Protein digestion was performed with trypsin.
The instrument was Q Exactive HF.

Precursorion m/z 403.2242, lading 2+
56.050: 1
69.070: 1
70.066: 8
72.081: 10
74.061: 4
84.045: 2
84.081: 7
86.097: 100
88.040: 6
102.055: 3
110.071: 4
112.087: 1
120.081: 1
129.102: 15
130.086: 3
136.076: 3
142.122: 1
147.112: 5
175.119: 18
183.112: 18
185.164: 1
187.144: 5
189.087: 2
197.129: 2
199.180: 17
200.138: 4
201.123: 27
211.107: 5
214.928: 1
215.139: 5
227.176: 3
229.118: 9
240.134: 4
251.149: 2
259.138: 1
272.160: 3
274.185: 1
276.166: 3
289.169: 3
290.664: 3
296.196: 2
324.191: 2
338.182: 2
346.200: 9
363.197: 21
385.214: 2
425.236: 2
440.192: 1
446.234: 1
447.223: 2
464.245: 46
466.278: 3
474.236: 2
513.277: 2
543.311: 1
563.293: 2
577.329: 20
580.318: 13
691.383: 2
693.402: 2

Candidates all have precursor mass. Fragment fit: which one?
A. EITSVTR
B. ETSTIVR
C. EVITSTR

Choose C, EVITSTR. Ion types: b and y; matched: 2 for A, 2 for B and 7 for C.

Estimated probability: 0.99
Peak identities: 175.119 -> y_1+ +R, 276.166 -> y_2+ +T, 363.197 -> y_3+ +S, 464.245 -> y_4+ +T, 577.329 -> y_5+ +I, 289.169 -> y_5++, 229.118 -> b_2+ +EV, 259.138 -> y_2-NH3+, 446.234 -> y_4-H2O+, 447.223 -> y_4-NH3+, 211.107 -> b_2-H2O+, 324.191 -> b_3-H2O+, 425.236 -> b_4-H2O+, 102.055 -> a_1+, 201.123 -> a_2+, 187.144 -> int. IT-CO, 189.087 -> int. TS, 197.129 -> int. IT-H2O, 215.139 -> int. IT, 72.081 -> immonium V, 74.061 -> immonium T, 84.045 -> immonium E-H2O, 86.097 -> immonium L/I, 112.087 -> immonium R-NH3